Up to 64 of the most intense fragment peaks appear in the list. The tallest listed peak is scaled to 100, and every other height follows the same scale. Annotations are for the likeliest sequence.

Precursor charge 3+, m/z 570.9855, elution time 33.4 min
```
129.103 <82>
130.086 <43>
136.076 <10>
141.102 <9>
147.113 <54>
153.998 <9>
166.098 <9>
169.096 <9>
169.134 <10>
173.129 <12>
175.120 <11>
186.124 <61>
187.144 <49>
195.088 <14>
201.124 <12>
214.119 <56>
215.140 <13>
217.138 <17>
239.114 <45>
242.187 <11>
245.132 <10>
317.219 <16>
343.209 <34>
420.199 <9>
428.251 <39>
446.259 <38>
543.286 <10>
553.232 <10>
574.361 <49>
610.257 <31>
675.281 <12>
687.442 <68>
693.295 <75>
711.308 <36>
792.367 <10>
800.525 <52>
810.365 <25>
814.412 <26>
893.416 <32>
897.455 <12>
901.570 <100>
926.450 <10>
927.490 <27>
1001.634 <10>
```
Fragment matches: 147.113: y1 +K, 317.219: y3 +GL, 446.259: y4 +E, 574.361: y5 +K, 687.442: y6 +L, 800.525: y7 +I, 901.570: y8 +T, 239.114: b2 +HT, 553.232: b5 +AQD, 610.257: b6 +G, 711.308: b7 +T, 810.365: b8 +V, 129.103: y1-H2O, 130.086: y1-NH3, 242.187: y2-H2O, 428.251: y4-H2O, 420.199: b4-H2O, 693.295: b7-H2O, 792.367: b8-H2O, 893.416: b9-H2O, 173.129: int(TV-CO), 187.144: int(TI-CO), 201.124: int(TV), 215.140: int(TI)
Best candidate: HTAQDGTVTILKEGLK
Certainty: very strong
Precursor error: +2.0 ppm; Backbone bonds with an ion: 11 of 15; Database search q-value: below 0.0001

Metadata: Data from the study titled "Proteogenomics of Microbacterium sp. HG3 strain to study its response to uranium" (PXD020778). The biological source of the sample is Microbacterium sp. Proteins were separated by SDS-PAGE, gel bands were excised and digested with trypsin, and peptides were analysed by nanoLC-MS/MS with a 180-min gradient on a Q Exactive HF. Cleavage enzyme: trypsin. Data were collected on Q Exactive HF.